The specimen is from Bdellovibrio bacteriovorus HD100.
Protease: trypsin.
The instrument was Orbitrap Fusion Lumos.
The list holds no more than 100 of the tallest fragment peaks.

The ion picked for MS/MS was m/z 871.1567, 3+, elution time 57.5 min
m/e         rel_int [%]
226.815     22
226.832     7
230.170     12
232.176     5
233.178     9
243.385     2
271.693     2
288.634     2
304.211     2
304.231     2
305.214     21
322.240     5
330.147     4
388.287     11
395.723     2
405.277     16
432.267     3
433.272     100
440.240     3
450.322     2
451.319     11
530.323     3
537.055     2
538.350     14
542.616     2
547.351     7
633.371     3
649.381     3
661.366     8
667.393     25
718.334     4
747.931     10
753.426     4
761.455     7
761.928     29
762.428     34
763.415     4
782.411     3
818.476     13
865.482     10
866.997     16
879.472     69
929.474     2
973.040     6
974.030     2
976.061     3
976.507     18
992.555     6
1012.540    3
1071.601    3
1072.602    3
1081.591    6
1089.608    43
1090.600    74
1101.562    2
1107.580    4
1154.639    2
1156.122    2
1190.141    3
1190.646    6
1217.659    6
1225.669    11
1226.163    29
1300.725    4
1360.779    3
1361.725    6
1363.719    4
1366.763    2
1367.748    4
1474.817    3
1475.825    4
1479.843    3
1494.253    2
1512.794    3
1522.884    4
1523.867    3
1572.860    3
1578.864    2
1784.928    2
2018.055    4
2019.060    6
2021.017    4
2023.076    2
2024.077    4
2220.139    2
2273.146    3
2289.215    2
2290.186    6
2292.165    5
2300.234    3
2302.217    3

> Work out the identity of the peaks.
* 451.319 = y1 +K(tmtpro)
* 538.350 = y2 +S
* 667.393 = y3 +E
* 879.472 = y5 +PD
* 440.240 = y5++
* 992.555 = y6 +L
* 1089.608 = y7 +P
* 761.455 = y8++ +K(tmtpro)
* 818.476 = y9++ +N
* 433.272 = b1 +(tmtpro)-Q
* 530.323 = b2 +P
* 661.366 = b3 +M
* 976.507 = b6 +TVD
* 761.928 = b8++ +NK(tmtpro)
* 866.997 = b10++ +PL
* 973.040 = b12++ +PD
* 649.381 = y3-H2O
* 1071.601 = y7-H2O
* 1081.591 = y14-NH3++
* 405.277 = a1
* 633.371 = a3
* 865.482 = precursor-NH3+++
* 330.147 = int PMT
* 547.351 = int NK(tmtpro)
* 305.214 = whole tag
* 762.428 = b8++ isotope
* 1072.602 = y7-H2O isotope

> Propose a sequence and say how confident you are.
(tmtpro)-QPMTVDNK(tmtpro)PLPDESK(tmtpro)
ID confidence: confident

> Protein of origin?
Lipoprotein (Bd3070, Q6MIS8), residues 482 to 496.

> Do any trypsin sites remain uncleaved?
Zero missed sites.